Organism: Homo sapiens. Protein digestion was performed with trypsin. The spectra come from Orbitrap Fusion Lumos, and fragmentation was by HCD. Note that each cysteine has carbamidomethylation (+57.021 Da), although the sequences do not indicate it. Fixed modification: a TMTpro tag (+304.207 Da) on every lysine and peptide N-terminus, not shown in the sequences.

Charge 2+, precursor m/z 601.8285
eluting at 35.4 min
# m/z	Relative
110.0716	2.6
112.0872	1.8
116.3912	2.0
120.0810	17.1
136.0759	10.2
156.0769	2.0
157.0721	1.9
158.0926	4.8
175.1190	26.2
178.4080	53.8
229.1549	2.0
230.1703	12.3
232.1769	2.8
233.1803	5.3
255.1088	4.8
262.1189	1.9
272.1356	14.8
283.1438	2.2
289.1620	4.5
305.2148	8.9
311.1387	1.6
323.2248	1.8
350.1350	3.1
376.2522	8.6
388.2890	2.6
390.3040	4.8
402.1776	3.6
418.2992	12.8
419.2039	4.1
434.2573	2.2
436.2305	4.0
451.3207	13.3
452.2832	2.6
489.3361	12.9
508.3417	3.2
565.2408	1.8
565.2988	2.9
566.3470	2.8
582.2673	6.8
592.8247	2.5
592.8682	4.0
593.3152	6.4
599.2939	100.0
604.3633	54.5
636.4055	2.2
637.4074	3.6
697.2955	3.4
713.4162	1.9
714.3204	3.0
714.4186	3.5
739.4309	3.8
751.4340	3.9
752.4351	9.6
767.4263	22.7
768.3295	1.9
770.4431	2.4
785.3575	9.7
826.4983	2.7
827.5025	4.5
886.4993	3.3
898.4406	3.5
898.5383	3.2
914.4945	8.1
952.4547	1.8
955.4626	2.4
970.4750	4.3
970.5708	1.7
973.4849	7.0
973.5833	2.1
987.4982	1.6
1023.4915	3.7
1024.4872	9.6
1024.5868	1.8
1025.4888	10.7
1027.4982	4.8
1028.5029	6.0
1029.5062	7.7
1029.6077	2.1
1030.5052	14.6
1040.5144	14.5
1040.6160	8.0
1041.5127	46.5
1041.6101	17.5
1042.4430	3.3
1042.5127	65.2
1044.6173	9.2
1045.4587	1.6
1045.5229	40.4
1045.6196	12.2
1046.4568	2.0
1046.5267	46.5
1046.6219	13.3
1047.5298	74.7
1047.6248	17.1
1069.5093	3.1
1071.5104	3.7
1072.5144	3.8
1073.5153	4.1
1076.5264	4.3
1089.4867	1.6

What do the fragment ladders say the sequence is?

The precursor at m/z 601.8285, charge 2+, has a neutral mass of 1201.642 Da.

y ladder (C-terminus first), start = water + proton (19.018):
y1 175.1190: +156.1012 = R
y2 289.1620: +114.0430 = N
y3 436.2305: +147.0685 = F
y4 599.2939: +163.0634 = Y
y5 714.3204: +115.0265 = D
y6 785.3575: +71.0371 = A
MH+ exceeds the last y ion by 417.29, corresponding to L/I with the terminal +304.21

b ladder, starting at 1.007 for a proton, read from the N-terminus:
b1 418.2992: +417.2919 = L/I with the terminal +304.21
b2 489.3361: +71.0369 = A
b3 604.3633: +115.0272 = D
b4 767.4263: +163.0630 = Y
b5 914.4945: +147.0682 = F
How far from the last b ion to MH+ minus water? 270.14 = a gap (could be N + R, in either order)

Peptide matched to the spectrum: LADYFNR, computed mass 1201.642 Da. The mass differences alone cannot distinguish L from I.

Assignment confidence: very strong, 99%
Fragment assignments:
112.09  R-NH3 immonium
120.08  F immonium
136.08  Y immonium
158.09  y1-NH3
175.12  y1
272.14  y2-NH3
289.16  y2
305.21  cleaved tag
350.14  int. ADY
390.30  a1
418.30  b1
419.20  y3-NH3
436.23  y3
489.34  b2
582.27  y4-NH3
592.82  parent-H2O 2+
593.32  parent-NH3 2+
599.29  y4
604.36  b3
697.30  y5-NH3
714.32  y5
739.43  a4
767.43  b4
768.33  y6-NH3
785.36  y6
886.50  a5
914.49  b5